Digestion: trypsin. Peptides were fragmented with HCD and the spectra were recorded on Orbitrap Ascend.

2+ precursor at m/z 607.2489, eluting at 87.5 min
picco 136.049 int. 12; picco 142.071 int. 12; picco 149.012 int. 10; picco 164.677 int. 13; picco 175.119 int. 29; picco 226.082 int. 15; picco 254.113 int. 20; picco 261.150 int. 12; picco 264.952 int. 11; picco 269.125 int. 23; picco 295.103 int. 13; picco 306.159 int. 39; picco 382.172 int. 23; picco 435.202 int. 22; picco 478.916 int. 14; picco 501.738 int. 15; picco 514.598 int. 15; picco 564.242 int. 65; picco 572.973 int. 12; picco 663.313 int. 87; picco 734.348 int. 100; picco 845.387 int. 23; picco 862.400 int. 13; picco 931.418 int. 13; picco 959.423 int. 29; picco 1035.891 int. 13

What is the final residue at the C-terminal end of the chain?
The residue is arginine (R).

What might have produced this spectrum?
  (ac)-AAS(ph)QAVEEMR, secure, 99%

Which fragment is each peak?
[(175.119, "y(1)"), (306.159, "y(2)"), (435.202, "y(3)"), (564.242, "y(4)"), (663.313, "y(5)"), (734.348, "y(6)"), (862.400, "y(7)"), (845.387, "y(7)-NH3"), (501.738, "y(9)-H3PO4²⁺"), (254.113, "b(3)-H3PO4"), (382.172, "b(4)-H3PO4")]